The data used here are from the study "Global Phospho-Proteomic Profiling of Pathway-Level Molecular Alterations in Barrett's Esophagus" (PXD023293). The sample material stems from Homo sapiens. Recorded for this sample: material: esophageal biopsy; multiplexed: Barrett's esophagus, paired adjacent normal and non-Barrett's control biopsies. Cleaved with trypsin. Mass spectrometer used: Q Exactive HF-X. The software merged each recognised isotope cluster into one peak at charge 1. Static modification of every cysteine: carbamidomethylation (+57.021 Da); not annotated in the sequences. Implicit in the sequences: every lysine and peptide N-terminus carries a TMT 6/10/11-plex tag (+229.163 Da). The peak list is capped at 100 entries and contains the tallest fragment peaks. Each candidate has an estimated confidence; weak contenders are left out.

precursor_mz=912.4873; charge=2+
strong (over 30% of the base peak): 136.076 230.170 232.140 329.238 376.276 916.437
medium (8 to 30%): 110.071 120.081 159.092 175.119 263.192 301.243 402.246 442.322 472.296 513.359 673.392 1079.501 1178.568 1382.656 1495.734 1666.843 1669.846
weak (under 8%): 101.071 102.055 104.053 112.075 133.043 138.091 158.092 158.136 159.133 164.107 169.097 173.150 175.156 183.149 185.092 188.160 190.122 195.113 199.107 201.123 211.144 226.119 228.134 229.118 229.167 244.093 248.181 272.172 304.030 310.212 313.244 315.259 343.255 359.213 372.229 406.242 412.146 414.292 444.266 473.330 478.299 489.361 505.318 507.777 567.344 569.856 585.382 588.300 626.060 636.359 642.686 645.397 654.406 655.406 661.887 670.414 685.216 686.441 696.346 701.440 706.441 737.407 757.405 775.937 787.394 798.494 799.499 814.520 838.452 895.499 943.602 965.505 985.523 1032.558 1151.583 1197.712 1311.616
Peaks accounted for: y1 at 175.119, y3 at 402.246, y8 at 965.505, y9 at 1151.583, y10 at 1311.616, y11 at 1382.656, y12 at 1495.734, b1 at 329.238, b2 at 442.322, b3 at 513.359, b4 at 673.392, y1-NH3 at 158.092, a1 at 301.243, a4 at 645.397, imm. E at 102.055, imm. C(cam) at 133.043, imm. Y at 136.076, imm. W at 159.092, tag ion at 230.170
First choice: VLACWATYVENLR, probability 99%
Mods: only the fixed ones | Calculated mass: 1822.9603 Da | Precursor mass error: -0.1 ppm | Cleavages seen: 7 of 12 | Source protein: Nesprin-2 (SYNE2, Q8WXH0) | Location: 584-596 | Species: Homo sapiens | Measured neutral mass: 1822.960 Da | Stretches of unproven order: A6-E10, N11-L12